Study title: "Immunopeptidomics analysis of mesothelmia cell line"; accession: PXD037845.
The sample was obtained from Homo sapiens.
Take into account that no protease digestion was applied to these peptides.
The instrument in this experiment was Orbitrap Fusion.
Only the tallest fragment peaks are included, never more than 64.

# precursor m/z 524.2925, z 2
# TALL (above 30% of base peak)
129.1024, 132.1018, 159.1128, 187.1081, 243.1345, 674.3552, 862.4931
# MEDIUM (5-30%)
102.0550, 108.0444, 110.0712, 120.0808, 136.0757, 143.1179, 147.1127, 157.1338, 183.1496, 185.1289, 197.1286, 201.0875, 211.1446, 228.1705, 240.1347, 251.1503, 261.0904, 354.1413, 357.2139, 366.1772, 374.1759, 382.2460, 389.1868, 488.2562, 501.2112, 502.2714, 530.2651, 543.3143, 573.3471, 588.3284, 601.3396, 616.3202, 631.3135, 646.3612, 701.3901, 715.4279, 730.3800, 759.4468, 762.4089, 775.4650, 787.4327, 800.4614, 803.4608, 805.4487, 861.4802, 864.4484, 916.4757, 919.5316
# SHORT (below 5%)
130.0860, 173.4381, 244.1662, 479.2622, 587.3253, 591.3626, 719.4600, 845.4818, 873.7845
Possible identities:
- SVVKEMLEL - almost certain, 99%
Modifications: none
Formula: C46H82N10O15S
Monoisotopic mass: 1046.5682 Da
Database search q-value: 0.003
Protein: 26S proteasome non-ATPase regulatory subunit 14 (PSMD14, O00487)
Protein positions: 243-251
Organism: Homo sapiens
Precursor neutral mass: 1046.570 Da
Order not fixed by the main ion series: S1-V2, K4-E5
Fragment matches: 102.0550: imm(E), 132.1018: y1, 159.1128: a2, 187.1081: b2, 243.1345: y2-H2O, 357.2139: internal-VKE, 374.1759: internal-EML, 389.1868: internal-KEM, 488.2562: internal-VKEM, 502.2714: internal-KEML, 543.3143: b5, 646.3612: a6, 674.3552: b6, 759.4468: a7, 762.4089: y6, 787.4327: b7, 861.4802: y7, 916.4757: b8